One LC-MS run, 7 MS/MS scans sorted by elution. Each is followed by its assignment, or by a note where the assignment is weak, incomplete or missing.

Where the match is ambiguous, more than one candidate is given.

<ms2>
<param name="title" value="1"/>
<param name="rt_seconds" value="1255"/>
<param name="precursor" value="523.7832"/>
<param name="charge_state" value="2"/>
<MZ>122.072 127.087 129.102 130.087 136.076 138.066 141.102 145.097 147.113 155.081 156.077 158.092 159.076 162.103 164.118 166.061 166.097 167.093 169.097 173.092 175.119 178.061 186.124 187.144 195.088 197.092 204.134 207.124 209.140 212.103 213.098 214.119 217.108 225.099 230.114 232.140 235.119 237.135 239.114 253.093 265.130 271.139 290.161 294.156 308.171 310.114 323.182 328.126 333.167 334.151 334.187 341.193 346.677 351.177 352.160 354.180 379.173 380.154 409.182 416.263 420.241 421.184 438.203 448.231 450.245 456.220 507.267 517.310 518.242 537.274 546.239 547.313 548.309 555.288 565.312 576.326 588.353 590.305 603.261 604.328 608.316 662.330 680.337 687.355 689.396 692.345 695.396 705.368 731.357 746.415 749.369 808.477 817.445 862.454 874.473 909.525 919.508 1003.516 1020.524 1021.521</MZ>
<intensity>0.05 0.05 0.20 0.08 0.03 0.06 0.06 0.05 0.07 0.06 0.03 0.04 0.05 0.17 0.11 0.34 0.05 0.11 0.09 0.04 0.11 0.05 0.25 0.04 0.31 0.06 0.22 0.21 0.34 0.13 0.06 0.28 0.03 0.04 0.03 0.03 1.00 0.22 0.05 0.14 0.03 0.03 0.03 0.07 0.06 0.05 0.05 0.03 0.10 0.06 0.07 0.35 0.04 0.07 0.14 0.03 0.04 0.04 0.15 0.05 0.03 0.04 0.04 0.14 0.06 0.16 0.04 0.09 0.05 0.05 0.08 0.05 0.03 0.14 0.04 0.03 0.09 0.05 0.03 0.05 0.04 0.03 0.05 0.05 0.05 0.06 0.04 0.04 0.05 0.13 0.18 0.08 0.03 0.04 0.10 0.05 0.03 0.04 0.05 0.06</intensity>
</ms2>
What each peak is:
| m/z | ion |
|---|---|
| 175.119 | y_1 |
| 232.140 | y_2 |
| 416.263 | y_4 |
| 517.310 | y_5 |
| 588.353 | y_6 |
| 689.396 | y_7 |
| 746.415 | y_8 |
| 817.445 | y_9 |
| 874.473 | y_10 |
| 173.092 | b_2 |
| 230.114 | b_3 |
| 158.092 | y_1-17 |
| 155.081 | b_2-18 |
| 212.103 | b_3-18 |
| 145.097 | a_2 |
Call: ATGAGTATAIGR (90%)
Modified residues: none | Backbone bonds with an ion: 9 of 11

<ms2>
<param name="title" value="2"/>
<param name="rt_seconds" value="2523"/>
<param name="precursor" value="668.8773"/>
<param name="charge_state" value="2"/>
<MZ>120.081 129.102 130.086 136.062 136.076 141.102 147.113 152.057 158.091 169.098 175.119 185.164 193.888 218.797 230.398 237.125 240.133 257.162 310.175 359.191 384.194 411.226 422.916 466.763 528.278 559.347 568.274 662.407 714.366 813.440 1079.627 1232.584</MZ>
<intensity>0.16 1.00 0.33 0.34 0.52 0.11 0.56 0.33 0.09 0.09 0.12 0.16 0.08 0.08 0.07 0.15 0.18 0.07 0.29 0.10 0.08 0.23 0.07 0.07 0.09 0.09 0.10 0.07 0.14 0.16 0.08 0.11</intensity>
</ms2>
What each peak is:
| m/z | ion |
|---|---|
| 147.113 | y_1 |
| 310.175 | y_2 |
| 411.226 | y_3 |
| 1079.627 | y_10 |
| 528.278 | b_5 |
| 714.366 | b_7 |
| 813.440 | b_8 |
| 129.102 | y_1-18 |
| 130.086 | y_1-17 |
| 240.133 | b_2-18 |
| 136.076 | immonium Y |
Call: KEGNVSVVITYK (99%)
Modified residues: none | Backbone bonds with an ion: 7 of 11

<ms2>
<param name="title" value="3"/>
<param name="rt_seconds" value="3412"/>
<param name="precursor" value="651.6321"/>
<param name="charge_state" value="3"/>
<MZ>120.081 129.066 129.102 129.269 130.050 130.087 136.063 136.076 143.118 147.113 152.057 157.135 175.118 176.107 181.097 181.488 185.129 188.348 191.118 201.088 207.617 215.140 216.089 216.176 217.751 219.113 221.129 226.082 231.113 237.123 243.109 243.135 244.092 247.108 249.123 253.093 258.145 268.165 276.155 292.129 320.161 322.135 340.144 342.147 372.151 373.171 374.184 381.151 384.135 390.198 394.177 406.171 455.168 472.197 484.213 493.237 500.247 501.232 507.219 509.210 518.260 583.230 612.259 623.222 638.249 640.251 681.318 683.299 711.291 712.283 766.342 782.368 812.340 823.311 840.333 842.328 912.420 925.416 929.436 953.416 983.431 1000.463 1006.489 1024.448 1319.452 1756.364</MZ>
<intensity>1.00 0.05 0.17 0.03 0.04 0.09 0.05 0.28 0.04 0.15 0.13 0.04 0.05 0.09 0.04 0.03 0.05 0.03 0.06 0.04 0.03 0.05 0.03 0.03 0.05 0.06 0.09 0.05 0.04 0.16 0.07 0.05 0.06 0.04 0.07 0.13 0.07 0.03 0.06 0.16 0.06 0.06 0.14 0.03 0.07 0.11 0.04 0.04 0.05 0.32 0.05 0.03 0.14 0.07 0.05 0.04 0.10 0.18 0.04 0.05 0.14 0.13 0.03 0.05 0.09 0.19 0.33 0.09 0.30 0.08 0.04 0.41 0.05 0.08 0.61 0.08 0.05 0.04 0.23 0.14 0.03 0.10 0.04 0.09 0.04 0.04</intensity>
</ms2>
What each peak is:
| m/z | ion |
|---|---|
| 147.113 | y_1 |
| 276.155 | y_2 |
| 390.198 | y_3 |
| 518.260 | y_4 |
| 681.318 | y_5 |
| 782.368 | y_6 |
| 929.436 | y_7 |
| 340.144 | b_3 |
| 455.168 | b_4 |
| 583.230 | b_5 |
| 640.251 | b_6 |
| 711.291 | b_7 |
| 840.333 | b_8 |
| 953.416 | b_9 |
| 1024.448 | b_10 |
| 129.102 | y_1-18 |
| 130.087 | y_1-17 |
| 258.145 | y_2-18 |
| 373.171 | y_3-17 |
| 500.247 | y_4-18 |
| 501.232 | y_4-17 |
| 322.135 | b_3-18 |
| 623.222 | b_6-17 |
| 823.311 | b_8-17 |
| 612.259 | a_6 |
| 812.340 | a_8 |
| 925.416 | a_9 |
| 129.066 | internal GA |
| 157.135 | internal LA-28 |
| 185.129 | internal LA |
| 191.118 | internal AF-28 |
| 201.088 | internal AE |
| 215.140 | internal EL-28 |
| 219.113 | internal AF |
| 221.129 | internal FT-28 |
| 231.113 | internal FT-18 |
| 243.109 | internal QN |
| 243.135 | internal EL |
| 244.092 | internal DQ |
| 249.123 | internal FT |
| 253.093 | internal HD |
| 292.129 | internal YQ |
| 320.161 | internal AFT |
| 372.151 | internal QNE |
| 381.151 | internal HDQ |
| 384.135 | internal MHD |
| 406.171 | internal YQN |
| 507.219 | internal TYQN |
| 120.081 | immonium F |
| 136.076 | immonium Y |
Call: AMHDQGAELAFTYQNEK (99%)
Modified residues: none | Backbone bonds with an ion: 14 of 16

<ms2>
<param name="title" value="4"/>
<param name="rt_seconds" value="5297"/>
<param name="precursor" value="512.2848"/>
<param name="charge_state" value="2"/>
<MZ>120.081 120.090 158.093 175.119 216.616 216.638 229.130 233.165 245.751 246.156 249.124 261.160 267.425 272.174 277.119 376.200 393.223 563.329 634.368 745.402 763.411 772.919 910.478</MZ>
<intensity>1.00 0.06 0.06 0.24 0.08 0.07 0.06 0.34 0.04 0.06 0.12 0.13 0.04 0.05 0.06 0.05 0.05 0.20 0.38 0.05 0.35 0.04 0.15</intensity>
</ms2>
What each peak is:
| m/z | ion |
|---|---|
| 175.119 | y_1 |
| 246.156 | y_2 |
| 393.223 | y_3 |
| 563.329 | y_5 |
| 634.368 | y_6 |
| 763.411 | y_7 |
| 910.478 | y_8 |
| 261.160 | b_2 |
| 158.093 | y_1-17 |
| 229.130 | y_2-17 |
| 376.200 | y_3-17 |
| 745.402 | y_7-18 |
| 233.165 | a_2 |
| 249.124 | internal FE-28 |
| 277.119 | internal FE |
| 120.081 | immonium F |
Call: IFEAGLFAR (99%)
Modified residues: none | Backbone bonds with an ion: 7 of 8

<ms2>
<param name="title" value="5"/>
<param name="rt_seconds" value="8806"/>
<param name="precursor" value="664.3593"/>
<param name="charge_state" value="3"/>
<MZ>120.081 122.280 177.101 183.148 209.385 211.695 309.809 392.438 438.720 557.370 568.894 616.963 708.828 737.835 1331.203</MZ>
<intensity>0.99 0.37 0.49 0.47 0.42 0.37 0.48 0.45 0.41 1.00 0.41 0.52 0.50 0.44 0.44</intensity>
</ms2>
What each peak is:
| m/z | ion |
|---|---|
| 557.370 | y_5 |
| 177.101 | a_2 |
| 120.081 | immonium F |
Call: GFSNC(+57.02)TQIQALTLPITVK (60%)

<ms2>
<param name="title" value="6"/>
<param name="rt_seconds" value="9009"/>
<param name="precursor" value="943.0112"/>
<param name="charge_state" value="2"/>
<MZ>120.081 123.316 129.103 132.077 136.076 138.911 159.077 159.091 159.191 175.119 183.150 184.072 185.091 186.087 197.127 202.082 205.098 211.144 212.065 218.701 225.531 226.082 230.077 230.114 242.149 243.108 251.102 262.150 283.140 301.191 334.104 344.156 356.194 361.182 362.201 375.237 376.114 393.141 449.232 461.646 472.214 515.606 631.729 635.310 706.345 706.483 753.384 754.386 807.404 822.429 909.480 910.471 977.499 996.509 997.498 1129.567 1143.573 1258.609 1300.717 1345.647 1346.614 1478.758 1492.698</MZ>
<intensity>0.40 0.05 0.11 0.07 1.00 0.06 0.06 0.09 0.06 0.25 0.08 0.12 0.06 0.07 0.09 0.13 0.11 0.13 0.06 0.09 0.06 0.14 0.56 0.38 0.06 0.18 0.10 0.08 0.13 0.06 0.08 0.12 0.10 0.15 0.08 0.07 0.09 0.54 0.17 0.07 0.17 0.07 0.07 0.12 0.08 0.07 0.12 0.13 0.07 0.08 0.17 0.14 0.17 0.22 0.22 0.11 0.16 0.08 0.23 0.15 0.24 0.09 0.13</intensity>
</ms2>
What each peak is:
| m/z | ion |
|---|---|
| 362.201 | y_4 |
| 449.232 | y_5 |
| 635.310 | y_6 |
| 706.345 | y_7 |
| 807.404 | y_8 |
| 977.499 | y_10 |
| 1300.717 | y_13 |
| 230.114 | b_2 |
| 344.156 | b_3 |
| 472.214 | b_4 |
| 129.103 | y_1-18 |
| 159.091 | immonium W |
Call: TQNQLPLLGITAWSGTGK (99%)
Modified residues: none | Backbone bonds with an ion: 10 of 17

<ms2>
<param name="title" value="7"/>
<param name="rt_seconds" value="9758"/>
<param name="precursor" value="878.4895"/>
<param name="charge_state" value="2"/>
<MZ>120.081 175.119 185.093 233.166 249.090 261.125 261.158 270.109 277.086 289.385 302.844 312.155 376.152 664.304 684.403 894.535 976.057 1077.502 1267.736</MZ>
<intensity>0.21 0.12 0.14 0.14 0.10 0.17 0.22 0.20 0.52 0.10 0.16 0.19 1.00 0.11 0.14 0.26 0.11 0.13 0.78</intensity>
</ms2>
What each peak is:
| m/z | ion |
|---|---|
| 175.119 | y_1 |
| 684.403 | y_6 |
| 894.535 | y_8 |
| 1267.736 | y_11 |
| 277.086 | b_2 |
| 376.152 | b_3 |
| 312.155 | b_3-64 |
| 249.090 | a_2 |
| 261.125 | internal PY |
Call: M(+15.99)EVIPYLPLPAEVLR (90%)
Modified residues: oxidation on M1 | Backbone bonds with an ion: 6 of 14

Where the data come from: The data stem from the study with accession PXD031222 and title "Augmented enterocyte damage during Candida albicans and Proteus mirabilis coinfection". Species listed for the study: Candida albicans and Proteus mirabilis HI4320. Sample details: strain: HI4320; medium: KBM cell culture medium; treatment: none (unconditioned medium); time: 5 h. Proteolysis was carried out with trypsin. Analysis was carried out on Q Exactive HF.